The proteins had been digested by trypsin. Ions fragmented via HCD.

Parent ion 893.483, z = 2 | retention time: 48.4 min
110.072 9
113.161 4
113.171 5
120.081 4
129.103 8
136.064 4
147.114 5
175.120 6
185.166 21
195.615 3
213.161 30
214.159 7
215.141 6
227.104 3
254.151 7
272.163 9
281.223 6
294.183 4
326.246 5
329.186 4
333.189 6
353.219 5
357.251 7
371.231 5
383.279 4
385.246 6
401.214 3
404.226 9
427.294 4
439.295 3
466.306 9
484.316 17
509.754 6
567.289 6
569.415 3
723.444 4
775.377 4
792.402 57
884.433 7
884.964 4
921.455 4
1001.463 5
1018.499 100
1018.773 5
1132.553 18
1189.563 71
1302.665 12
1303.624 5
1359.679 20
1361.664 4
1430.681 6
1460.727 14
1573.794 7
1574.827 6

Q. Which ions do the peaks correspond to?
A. 1018.499 -> y9 | 1189.563 -> y11 | 792.402 -> y7 | 213.161 -> b2 | 185.166 -> a2 | 1359.679 -> y13 | 1132.553 -> y10 | 484.316 -> b5 | 1460.727 -> y14 | 1302.665 -> y12 | 404.226 -> y4 | 272.163 -> int. LTG | 466.306 -> b5-H2O | 1573.794 -> y15 | 254.151 -> int. LTG-H2O | 333.189 -> y3 | 509.754 -> y9(2+) | 567.289 -> y5 | 215.141 -> int. LT | 385.246 -> int. LTGI | 175.120 -> y1 | 371.231 -> int. VLTG | 326.246 -> b3 | 1001.463 -> y9-NH3 | 921.455 -> y8 | 427.294 -> b4 | 775.377 -> y7-NH3 | 329.186 -> int. TGIG | 884.964 -> prec-NH3(2+) | 227.104 -> int. PE

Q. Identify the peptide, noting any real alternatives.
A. LVLTGIGNPEPQYAGTR
Certainty: very high, 99%
Alternative assignments: n/a

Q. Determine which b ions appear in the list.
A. b2, b3, b4 and b5.

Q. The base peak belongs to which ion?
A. m/z 1018.499 corresponds to y9, i.e. the last 9 residues (PEPQYAGTR), charge 1+.